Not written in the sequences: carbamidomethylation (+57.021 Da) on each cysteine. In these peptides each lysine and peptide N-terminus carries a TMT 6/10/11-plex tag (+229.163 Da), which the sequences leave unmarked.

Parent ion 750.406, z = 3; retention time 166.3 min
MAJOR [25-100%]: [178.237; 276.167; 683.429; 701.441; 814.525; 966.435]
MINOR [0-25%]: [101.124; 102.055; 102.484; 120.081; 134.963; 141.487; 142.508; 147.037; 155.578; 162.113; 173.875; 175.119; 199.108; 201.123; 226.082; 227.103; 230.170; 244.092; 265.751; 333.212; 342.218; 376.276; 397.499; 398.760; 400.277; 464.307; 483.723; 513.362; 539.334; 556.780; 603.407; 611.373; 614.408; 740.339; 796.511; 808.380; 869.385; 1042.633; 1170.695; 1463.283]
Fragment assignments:
102.055: immonium E
120.081: immonium F
175.119: y_1
199.108: internal PE-CO
201.123: internal SL
227.103: internal PE
230.170: intact tag
244.092: internal DQ
276.167: y_2
400.277: b_2
483.723: y_8^2+
513.362: b_3
614.408: b_4
683.429: b_5-H2O
701.441: b_5
740.339: y_6
796.511: b_6-H2O
814.525: b_6
869.385: y_7
966.435: y_8
1042.633: b_8
1170.695: b_9
Hits:
1) AVITSLLDQIPEMFADTR - 99%
Intensity explained: 74%
Bonds covered: 12 of 17
Protein match: SEC24 homolog C, COPII coat complex component (SEC24C, A0ABI7ZV11)
Protein positions: 621-638
Protein's organism: Felis catus
Residues the ladder does not order: A1-V2, L7-D8, M13-D16

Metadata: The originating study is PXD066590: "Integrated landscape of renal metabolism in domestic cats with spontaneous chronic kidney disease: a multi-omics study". Material from Felis catus was analysed. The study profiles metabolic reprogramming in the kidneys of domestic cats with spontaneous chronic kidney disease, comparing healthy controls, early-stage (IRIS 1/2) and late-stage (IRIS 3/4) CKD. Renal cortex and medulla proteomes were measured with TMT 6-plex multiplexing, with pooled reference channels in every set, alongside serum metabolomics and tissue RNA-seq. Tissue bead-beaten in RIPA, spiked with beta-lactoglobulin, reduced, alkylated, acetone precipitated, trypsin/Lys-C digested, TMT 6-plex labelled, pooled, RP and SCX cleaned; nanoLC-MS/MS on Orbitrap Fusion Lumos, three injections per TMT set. The sample: material: kidney medulla. Digestion was done with trypsin. MS/MS acquired on Orbitrap Fusion Lumos.